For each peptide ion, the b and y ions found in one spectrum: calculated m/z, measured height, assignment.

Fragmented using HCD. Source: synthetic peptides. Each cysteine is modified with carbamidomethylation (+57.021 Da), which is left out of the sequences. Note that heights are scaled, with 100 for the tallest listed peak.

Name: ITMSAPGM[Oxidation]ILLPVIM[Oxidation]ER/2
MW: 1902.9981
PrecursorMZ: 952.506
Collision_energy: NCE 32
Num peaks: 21
175.119 12 y1
215.139 17 b2
304.162 4 y2
346.180 4 b3
433.212 4 b4
451.197 8 y3
504.249 8 b5
564.281 6 y4
663.349 2 y5
700.886 20 y12^2
736.404 8 y13^2
760.402 100 y6
805.358 3 b8
873.486 34 y7
918.442 2 b9
986.570 33 y8
1099.654 16 y9
1246.690 3 y10
1303.711 5 y11
1400.764 33 y12
1471.801 3 y13

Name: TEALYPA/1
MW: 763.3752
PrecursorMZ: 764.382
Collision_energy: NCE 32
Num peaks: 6
187.108 47 y2
231.098 22 b2
302.135 100 b3
350.171 21 y3
415.219 32 b4
578.282 5 b5

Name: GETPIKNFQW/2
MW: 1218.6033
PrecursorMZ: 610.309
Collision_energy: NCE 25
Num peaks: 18
187.071 45 b2
205.097 73 y1
288.119 38 b3
333.156 9 y2
444.235 8 b8^2
466.753 100 y7^2
498.256 3 b5
508.264 19 b9^2
517.277 42 y8^2
594.267 2 y4
626.351 2 b6
722.362 15 y5
740.394 5 b7
835.446 6 y6
887.462 15 b8
932.499 56 y7
1015.521 46 b9
1033.547 7 y8

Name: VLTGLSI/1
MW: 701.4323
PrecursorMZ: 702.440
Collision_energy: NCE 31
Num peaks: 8
213.160 65 b2
219.134 74 y2
314.207 21 b3
332.218 14 y3
371.229 100 b4
484.313 33 b5
490.287 24 y5
571.345 15 b6

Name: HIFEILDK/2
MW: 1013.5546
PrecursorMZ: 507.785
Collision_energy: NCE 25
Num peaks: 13
147.113 16 y1
251.150 63 b2
262.140 20 y2
375.224 7 y3
398.219 4 b3
488.308 9 y4
527.261 13 b4
617.350 5 y5
640.345 18 b5
753.429 12 b6
764.419 100 y6
868.456 17 b7
877.503 36 y7

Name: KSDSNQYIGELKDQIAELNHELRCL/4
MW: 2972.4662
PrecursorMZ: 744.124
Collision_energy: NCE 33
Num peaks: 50
132.102 6 y1
216.134 9 b2
292.133 9 y2
330.651 14 b6^2
331.161 14 b3
412.183 9 b7^2
414.213 40 y6^2
448.234 17 y3
471.235 17 y7^2
527.777 14 y8^2
561.318 37 y4
580.302 17 y14^3
592.298 6 y9^2
617.996 20 y15^3
627.817 17 y10^2
660.295 43 b6
680.018 17 y17^3
684.359 11 y11^2
690.360 43 y5
716.359 14 b19^3
717.712 9 y18^3
739.860 100 b13^2
748.388 14 y12^2
772.067 6 y19^3
803.889 11 b14^2
805.059 3 b21^3
805.901 43 y13^2
823.358 31 b7
827.419 29 y6
860.431 6 b15^2
869.949 31 y14^2
881.778 6 y22^3
895.950 3 b16^2
920.120 6 y23^3
926.491 14 y15^2
936.442 11 b8
941.462 23 y7
949.131 14 y24^3
960.471 9 b17^2
991.012 6 y16^2
993.464 6 b9
1019.523 40 y17^2
1054.546 11 y8
1074.034 6 b19^2
1076.065 14 y18^2
1122.506 14 b10
1157.597 6 y19^2
1183.589 6 y9
1235.590 6 b11
1254.626 11 y10

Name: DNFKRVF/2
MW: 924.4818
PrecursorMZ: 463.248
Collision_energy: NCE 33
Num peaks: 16
166.086 20 y1
230.077 49 b2
265.155 5 y2
275.179 4 y4^2
331.174 11 b5^2
348.713 33 y5^2
377.146 2 b3
380.709 5 b6^2
405.735 37 y6^2
421.256 45 y3
505.241 1 b4
549.351 100 y4
661.342 7 b5
696.419 97 y5
760.410 1 b6
810.462 4 y6

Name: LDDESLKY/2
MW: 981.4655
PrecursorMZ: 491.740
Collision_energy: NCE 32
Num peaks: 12
182.081 40 y1
229.118 56 b2
310.176 100 y2
344.145 23 b3
423.260 15 y3
473.188 3 b4
510.292 25 y4
560.220 11 b5
639.335 15 y5
673.304 1 b6
754.362 45 y6
869.389 68 y7